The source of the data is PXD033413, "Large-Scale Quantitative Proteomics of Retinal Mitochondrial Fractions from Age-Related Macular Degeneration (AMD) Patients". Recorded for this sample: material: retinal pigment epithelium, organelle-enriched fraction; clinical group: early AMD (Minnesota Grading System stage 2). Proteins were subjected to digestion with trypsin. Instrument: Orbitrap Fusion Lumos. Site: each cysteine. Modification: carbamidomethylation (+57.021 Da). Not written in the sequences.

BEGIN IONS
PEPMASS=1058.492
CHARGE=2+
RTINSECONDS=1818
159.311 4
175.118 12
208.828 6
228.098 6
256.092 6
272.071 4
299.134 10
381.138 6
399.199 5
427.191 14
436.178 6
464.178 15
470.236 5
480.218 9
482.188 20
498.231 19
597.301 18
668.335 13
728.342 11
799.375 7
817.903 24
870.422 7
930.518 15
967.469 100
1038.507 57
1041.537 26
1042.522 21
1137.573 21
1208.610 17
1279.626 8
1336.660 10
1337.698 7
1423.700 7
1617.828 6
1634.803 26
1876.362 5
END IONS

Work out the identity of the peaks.
y(1) +R = 175.118, y(7) = 728.342, y(8) +A = 799.375, y(9) +A = 870.422, y(10) +P = 967.469, y(11) +A = 1038.507, y(12) +V = 1137.573, y(13) +A = 1208.610, y(14) +A = 1279.626, y(15) +G = 1336.660, y(16) +S = 1423.700, y(19) +PGG = 1634.803, y(19) 2+ = 817.903, b(4) = 381.138, b(5) +T = 482.188, b(5)-H2O = 464.178, int(PGGS) = 299.134, int(PGGSGA) = 427.191

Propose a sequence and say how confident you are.
(pyro)-QPDGTPGGSGAAVAPAAGQGSHSR (prob. 99%)

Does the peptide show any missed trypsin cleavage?
No missed cleavages.

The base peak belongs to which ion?
Ion: y(10). m/z: 967.469. Corresponds to the last 10 residues (PAAGQGSHSR), charge 1+.